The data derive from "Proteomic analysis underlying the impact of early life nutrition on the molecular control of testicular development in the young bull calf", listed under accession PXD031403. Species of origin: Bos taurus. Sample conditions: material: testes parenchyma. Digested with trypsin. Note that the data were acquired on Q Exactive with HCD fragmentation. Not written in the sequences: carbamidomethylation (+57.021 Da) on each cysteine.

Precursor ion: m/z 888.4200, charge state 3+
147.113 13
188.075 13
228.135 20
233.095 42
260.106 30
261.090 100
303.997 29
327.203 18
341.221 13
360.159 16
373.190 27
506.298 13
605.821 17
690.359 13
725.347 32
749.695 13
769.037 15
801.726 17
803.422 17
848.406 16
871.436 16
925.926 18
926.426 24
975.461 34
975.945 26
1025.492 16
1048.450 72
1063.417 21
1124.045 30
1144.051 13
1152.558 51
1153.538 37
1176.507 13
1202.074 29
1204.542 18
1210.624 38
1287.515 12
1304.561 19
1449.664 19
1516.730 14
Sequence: MEVGPTVVGDEHSDPELMQHLGASK
Confidence in the match: good
Molecular formula: C112H179N31O40S2
Calculated mass: 2662.2367 Da
Precursor mass error: +0.6 ppm
Bond coverage: 8 of 24
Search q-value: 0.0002
Protein: GTP cyclohydrolase 1 feedback regulatory protein (GCHFR, Q32L41)
Peak annotations:
ion	m/z
y1	147.11
y8	871.44
y11	1210.62
y11++	605.82
y17++	925.93
y18++	975.46
y21++	1124.05
y22++	1152.56
y23++	1202.07
y23+++	801.73
b2	261.09
b3	360.16
y22-NH3++	1144.05
a2	233.10
int MQ	260.11
int LMQ	373.19
y17++ 13C	926.43